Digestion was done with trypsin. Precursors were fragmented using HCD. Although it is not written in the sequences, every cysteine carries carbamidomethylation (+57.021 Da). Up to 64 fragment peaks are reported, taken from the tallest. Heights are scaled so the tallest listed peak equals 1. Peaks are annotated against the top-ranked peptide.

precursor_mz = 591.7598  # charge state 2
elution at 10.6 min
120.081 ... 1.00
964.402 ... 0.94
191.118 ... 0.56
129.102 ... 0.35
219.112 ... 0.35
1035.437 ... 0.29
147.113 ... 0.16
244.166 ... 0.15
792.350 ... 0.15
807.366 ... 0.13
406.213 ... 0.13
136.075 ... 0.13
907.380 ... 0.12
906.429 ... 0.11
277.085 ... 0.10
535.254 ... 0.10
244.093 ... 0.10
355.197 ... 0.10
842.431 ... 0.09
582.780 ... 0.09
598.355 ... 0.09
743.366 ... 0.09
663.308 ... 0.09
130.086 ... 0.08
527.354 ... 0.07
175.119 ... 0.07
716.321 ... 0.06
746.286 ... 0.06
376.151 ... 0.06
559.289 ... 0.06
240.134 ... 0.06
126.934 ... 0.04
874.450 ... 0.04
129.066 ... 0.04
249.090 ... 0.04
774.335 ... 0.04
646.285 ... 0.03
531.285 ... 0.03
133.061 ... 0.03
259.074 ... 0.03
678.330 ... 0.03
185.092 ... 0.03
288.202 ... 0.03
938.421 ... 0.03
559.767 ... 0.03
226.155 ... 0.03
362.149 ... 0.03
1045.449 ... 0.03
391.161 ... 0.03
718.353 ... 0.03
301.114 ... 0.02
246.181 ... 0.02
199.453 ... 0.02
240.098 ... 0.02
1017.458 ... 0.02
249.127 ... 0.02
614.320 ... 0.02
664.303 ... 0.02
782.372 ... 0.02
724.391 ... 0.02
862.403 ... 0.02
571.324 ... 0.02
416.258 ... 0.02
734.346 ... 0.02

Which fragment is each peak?
imm F (120.081) | internal AG (129.066) | y1-H2O+ (129.102) | y1-NH3+ (130.086) | y1+ (147.113) | a2+ (191.118) | b2+ (219.112) | internal AGD (244.093) | y2+ (246.181) | b4+ (391.161) | y3+ (406.213) | y4+ (535.254) | y5-NH3+ (646.285) | y5+ (663.308) | y6-H2O+ (774.335) | y6+ (792.350) | y7+ (907.380) | y8+ (964.402) | y9+ (1035.437)

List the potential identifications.
FAGDEQECVK
ID confidence: 0.99
Probable second peptide in the scan: M[Oxidation]EVEM[Oxidation]DQIR (2+, m/z 591.76): y1+ (175.119) | b2+ (277.085) | y2+ (288.202) | b3+ (376.151) | y3+ (416.258) | y4+ (531.285) | y6+ (807.366) | y7+ (906.429)